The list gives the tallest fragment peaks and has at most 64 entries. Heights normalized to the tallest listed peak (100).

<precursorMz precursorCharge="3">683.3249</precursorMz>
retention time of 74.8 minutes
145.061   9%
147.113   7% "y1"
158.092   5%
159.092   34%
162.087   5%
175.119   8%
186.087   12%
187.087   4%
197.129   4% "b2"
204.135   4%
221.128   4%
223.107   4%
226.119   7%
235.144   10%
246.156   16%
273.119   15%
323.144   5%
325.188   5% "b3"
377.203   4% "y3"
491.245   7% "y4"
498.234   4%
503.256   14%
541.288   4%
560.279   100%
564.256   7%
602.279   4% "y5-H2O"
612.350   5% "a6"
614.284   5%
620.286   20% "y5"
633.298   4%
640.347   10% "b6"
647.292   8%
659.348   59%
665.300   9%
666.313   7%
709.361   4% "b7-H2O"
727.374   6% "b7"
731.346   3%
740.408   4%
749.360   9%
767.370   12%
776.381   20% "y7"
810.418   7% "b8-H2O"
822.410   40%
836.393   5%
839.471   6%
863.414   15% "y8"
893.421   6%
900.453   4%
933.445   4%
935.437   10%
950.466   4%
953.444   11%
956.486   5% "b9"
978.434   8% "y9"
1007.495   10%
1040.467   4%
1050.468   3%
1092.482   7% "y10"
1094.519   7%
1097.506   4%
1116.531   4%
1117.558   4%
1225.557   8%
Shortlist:
* VPQPFASTQNDSGVENTEK | firm, 99%
Precursor error: +1.7 ppm
Intensity explained: 21%
Bond coverage: 12 of 18
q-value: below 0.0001
Neutral mass: 2046.953 Da
Order not fixed by the main ion series: V1-P2, P4-A6, T8-Q9, G13-V14, T17-E18

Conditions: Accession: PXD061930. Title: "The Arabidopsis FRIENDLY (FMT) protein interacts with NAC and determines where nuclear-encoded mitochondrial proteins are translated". Organism(s): Arabidopsis thaliana. Peptides were produced with trypsin as the protease. What were the spectra measured on? Q Exactive Plus.